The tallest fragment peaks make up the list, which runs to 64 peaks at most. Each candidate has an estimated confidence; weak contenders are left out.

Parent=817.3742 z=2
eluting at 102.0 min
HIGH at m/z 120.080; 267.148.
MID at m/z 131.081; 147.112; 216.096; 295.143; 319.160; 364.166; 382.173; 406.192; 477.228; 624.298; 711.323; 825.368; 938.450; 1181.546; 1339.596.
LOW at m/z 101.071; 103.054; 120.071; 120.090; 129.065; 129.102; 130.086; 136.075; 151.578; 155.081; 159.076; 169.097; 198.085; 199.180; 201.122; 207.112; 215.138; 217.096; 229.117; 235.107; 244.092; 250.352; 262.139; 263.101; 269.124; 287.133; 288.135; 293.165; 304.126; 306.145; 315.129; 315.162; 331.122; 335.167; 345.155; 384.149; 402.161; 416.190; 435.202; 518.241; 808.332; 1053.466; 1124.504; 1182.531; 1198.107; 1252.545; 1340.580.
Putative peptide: FFSAGADLNSFASGDK
Conf.: 0.99
PTMs: none
Chemical formula: C73H104N18O25
Precursor mass error: -5.0 ppm
Matched intensity: 88%
Observed mass: 1632.734 Da
Residues whose order the peaks leave open: none
Annotation:
101.071  AG-CO internal
120.080  immonium F
129.065  AG internal
129.102  y1-H2O
130.086  y1-NH3
131.081  SA-CO internal
147.112  y1
159.076  SA internal
198.085  SAG-H2O internal
201.122  DL-CO internal
207.112  FS-CO internal
216.096  SAG internal
217.096  FS-H2O internal
229.117  DL internal
235.107  FS internal
244.092  GAD internal
262.139  y2
267.148  a2
287.133  SAGA internal
288.135  FSA-H2O internal
295.143  b2
306.145  FSA internal
315.129  AGAD internal
315.162  LNS internal
319.160  y3
331.122  ASGD internal
364.166  b3-H2O
382.173  b3
406.192  y4
435.202  b4-H2O
477.228  y5
518.241  y10-H2O 2+
624.298  y6
711.323  y7
808.332  y8-NH3
825.368  y8
938.450  y9
1053.466  y10
1124.504  y11
1181.546  y12
1339.596  y14

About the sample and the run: Proteolysis: trypsin. For these measurements the instrument was Q Exactive and fragmentation was done by HCD.